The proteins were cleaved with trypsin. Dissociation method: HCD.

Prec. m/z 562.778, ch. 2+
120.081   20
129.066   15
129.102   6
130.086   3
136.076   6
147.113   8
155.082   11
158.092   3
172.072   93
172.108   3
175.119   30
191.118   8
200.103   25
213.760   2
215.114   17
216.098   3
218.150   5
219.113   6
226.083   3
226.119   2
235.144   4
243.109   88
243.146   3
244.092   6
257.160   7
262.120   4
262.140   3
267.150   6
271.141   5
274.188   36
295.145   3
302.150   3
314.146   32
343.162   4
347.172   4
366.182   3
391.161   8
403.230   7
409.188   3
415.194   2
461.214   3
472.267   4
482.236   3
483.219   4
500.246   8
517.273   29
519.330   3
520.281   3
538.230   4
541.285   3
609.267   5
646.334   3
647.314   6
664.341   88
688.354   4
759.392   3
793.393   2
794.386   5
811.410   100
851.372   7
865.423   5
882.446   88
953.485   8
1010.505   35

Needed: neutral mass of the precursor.
The neutral mass is 1123.541 Da, from (m/z − 1.00728) × 2.

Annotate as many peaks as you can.
y1 +R 175.119, y2 +V 274.188, y3 +E 403.230, y4 +N 517.273, y5 +F 664.341, y6 +F 811.410, y7 +A 882.446, y8 +A 953.485, y9 +G 1010.505, b2 +(carb)-AG 172.072, b3 +A 243.109, b4 +A 314.146, b5 +F 461.214, b8 +FNE 851.372, y1-NH3 158.092, y2-NH3 257.160, y4-NH3 500.246, y5-H2O 646.334, y5-NH3 647.314, y6-H2O 793.393, y6-NH3 794.386, y7-NH3 865.423, a3 215.114, int. GA 129.066, int. AF-CO 191.118, int. GAA 200.103, int. NE-CO 216.098, int. AF 219.113, int. NE-H2O 226.083, int. NE 244.092, int. FN 262.120, int. FF-CO 267.150, int. FF 295.145, int. NEV 343.162, int. GAAF 347.172, int. AFF 366.182, int. FNE 391.161, int. FFN 409.188, int. FFNE 538.230, immonium F 120.081

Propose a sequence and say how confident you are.
(carb)-AGAAFFNEVR (99%)

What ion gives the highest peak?
The peak at m/z 811.410 is assigned to y6, which represents the last 6 residues (FFNEVR), charge 1+.

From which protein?
Iron-sulfur clusters transporter ABCB7, mitochondrial (ABCB7, O75027), residues 201 to 210.